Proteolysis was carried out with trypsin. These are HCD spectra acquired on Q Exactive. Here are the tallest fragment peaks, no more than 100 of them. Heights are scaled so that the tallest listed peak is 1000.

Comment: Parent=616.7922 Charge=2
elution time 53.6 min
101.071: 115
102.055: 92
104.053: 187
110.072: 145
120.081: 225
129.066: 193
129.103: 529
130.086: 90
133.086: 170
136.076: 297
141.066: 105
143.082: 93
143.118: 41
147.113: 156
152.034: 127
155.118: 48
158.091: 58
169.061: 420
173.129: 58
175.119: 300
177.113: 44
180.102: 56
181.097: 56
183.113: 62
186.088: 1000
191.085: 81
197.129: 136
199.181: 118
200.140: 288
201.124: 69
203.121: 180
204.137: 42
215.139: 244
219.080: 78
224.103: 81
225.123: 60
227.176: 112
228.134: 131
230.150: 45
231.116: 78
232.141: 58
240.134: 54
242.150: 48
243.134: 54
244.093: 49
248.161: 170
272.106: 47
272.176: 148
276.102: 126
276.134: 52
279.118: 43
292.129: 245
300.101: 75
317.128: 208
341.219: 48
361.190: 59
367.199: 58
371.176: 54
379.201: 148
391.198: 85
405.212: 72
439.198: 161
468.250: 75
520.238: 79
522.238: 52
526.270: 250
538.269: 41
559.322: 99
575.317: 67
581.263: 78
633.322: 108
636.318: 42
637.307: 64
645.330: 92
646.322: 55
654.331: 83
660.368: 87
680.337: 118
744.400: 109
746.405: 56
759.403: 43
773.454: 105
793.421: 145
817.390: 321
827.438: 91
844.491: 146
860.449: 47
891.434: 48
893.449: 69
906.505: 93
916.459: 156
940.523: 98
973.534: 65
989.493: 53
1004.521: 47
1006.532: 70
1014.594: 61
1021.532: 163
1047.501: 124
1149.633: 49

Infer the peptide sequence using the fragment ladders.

A precursor at m/z 616.7922 with charge 2+ means a neutral mass of 1231.570 Da.

We read the y series from the C-terminus, starting from water plus a proton (19.018):
y1 147.113: +128.095 = K
y2 248.161: +101.048 = T
y3 379.201: +131.040 = M
y4 526.270: +147.069 = F
y5 654.331: +128.061 = Q
y6 817.390: +163.059 = Y
y7 916.459: +99.069 = V
y8 1047.501: +131.042 = M
Last y -> MH+ (whole peptide): 185.08 = a gap that fits A + N, or G + Q (order open)

From a start of one proton (1.007), the b ions read from the N-terminal end:
b2 186.088: +185.081 = a gap that fits A + N, or G + Q (order open)
b3 317.128: +131.040 = M

These steps get as far as [gap 185.081]MVYQFMTK, leaving the gaps open.

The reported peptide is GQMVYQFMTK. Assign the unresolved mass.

185.081 = GQ (calculated 185.080)
Peptide mass: 1231.573 Da (calculated).

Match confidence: very strong, 99%
Assignments:
147.11 y1+
248.16 y2+
379.20 y3+
526.27 y4+
654.33 y5+
817.39 y6+
916.46 y7+
1047.50 y8+
186.09 b2+
317.13 b3+
129.10 y1-H2O+
130.09 y1-NH3+
230.15 y2-H2O+
361.19 y3-H2O+
636.32 y5-H2O+
637.31 y5-NH3+
169.06 b2-NH3+
300.10 b3-NH3+
158.09 a2+
391.20 int. VYQ
439.20 int. YQF
522.24 int. QMVY
538.27 int. VYQF
101.07 Q immonium
104.05 M immonium
120.08 F immonium
136.08 Y immonium